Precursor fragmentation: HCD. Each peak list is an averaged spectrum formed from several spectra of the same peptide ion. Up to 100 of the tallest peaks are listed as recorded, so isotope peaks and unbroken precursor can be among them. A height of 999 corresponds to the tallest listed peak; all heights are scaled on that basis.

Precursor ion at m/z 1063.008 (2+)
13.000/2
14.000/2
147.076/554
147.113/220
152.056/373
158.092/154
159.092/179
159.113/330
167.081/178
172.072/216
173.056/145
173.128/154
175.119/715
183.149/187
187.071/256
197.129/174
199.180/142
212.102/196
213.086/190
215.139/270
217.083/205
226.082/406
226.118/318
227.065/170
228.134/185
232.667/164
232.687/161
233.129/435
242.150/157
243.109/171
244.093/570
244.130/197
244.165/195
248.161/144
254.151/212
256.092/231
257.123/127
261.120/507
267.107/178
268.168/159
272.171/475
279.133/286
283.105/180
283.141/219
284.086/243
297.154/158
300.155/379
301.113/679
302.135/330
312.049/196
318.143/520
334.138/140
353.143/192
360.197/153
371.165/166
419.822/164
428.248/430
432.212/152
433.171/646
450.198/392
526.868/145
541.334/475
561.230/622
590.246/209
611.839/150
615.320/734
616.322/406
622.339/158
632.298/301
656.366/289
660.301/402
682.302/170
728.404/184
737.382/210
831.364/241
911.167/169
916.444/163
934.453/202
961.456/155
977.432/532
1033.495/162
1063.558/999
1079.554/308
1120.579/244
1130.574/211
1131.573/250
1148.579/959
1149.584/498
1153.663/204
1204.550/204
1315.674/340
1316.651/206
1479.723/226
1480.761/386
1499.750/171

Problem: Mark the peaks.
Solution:
y1	147.076
b2-H2O	226.118
y2-H2O	243.109
y2-NH3	244.093
b2	244.130
y2	261.120
b3-H2O	297.154
internal N(deam)AL	300.155
y3-NH3	301.113
y3	318.143
b4	428.248
internal PYGD	433.171
b5	541.334
internal PYGDQ	561.230
b6	656.366
y6	660.301
b8-H2O	916.444
b8	934.453
y9	977.432
a10	1120.579
b10-H2O	1130.574
b10-NH3	1131.573
b10	1148.579
b10 isotope	1149.584

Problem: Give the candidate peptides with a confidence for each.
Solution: KN(deam)ALIDYDTLPYGDQVGNQ
Reliability: 99%

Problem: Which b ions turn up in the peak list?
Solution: b2, b4, b5, b6, b8 and b10.

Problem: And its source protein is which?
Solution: Phosphoethanolamine transferase EptC (eptC, P0CB39), residues 559 to 577.

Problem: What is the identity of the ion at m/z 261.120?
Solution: m/z 261.120 is y2: the last 2 residues (NQ), charge 1+.